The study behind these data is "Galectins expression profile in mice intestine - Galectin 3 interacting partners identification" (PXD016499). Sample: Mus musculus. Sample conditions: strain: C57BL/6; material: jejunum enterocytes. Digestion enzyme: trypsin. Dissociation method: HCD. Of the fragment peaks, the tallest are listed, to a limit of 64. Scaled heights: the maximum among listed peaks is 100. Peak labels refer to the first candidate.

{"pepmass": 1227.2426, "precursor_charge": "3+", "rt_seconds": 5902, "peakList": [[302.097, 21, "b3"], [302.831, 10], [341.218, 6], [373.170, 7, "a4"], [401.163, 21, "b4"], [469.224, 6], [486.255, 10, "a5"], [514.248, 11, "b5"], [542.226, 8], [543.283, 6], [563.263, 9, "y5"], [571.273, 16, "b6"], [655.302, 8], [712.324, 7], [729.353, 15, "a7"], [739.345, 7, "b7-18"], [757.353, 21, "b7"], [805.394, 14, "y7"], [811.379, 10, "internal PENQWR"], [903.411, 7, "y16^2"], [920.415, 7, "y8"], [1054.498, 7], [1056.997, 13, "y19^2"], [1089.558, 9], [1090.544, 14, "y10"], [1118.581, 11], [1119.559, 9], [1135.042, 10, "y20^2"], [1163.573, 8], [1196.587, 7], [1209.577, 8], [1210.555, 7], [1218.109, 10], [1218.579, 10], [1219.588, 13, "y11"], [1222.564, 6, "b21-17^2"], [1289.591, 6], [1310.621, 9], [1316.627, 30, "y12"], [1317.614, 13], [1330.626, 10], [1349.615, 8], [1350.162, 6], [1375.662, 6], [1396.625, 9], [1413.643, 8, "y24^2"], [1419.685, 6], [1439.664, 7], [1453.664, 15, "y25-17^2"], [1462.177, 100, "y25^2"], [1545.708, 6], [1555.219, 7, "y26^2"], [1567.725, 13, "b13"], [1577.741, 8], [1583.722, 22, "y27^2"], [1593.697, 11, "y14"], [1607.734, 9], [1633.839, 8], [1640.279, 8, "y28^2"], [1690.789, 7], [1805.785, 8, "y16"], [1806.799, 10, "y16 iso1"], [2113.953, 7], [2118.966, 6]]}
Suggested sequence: N(+0.98)GEVLGWPENQWRPPLPDNYPEGIDLETDEAK
Chance of being right: 0.98
Other contenders: none
Error: -1.5 ppm
Explained intensity: 64%
Bond coverage: 16 of 31
Observed mass: 3678.706 Da